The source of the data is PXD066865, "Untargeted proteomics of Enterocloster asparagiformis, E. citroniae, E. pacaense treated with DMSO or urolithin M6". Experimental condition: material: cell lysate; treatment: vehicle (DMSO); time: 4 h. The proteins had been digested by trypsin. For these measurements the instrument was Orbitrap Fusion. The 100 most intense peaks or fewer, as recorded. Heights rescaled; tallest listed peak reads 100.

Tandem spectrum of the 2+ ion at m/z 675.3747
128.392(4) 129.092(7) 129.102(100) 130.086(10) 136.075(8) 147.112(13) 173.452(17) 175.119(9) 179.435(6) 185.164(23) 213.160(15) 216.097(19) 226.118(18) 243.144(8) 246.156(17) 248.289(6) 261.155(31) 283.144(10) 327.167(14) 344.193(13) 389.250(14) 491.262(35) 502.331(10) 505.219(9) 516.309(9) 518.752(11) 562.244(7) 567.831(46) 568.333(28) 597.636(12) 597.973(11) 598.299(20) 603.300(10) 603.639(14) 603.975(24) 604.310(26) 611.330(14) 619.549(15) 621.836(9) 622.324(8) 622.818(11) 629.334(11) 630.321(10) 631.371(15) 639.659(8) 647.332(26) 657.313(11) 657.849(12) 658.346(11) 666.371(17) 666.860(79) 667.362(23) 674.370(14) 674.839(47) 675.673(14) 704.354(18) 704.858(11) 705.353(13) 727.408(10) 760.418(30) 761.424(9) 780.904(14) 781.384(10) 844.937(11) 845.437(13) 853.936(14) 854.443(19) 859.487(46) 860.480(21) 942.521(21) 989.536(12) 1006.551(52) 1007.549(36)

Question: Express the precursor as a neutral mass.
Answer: 1348.735 Da, where the mass equals 2 times (m/z − 1.00728).

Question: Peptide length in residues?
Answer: 11 residues.

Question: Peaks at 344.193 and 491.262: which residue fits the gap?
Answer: The interval measures 147.069 and matches phenylalanine (F), residue mass 147.068.

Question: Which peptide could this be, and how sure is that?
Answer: TNKFVEELKNK [confident]

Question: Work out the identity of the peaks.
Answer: 147.112 = y1+, 261.155 = y2+, 389.250 = y3+, 502.331 = y4+, 631.371 = y5+, 760.418 = y6+, 859.487 = y7+, 1006.551 = y8+, 567.831 = y9++, 216.097 = b2+, 344.193 = b3+, 491.262 = b4+, 129.102 = y1-H2O+, 130.086 = y1-NH3+, 243.144 = y2-H2O+, 989.536 = y8-NH3+, 327.167 = b3-NH3+, 666.371 = parent-H2O++, 666.860 = parent-NH3++, 568.333 = y9++ M+1, 667.362 = parent-NH3++ M+1, 761.424 = y6+ M+1, 1007.549 = y8+ M+1

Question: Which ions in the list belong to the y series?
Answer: y1, y2, y3, y4, y5, y6, y7, y8 and y9.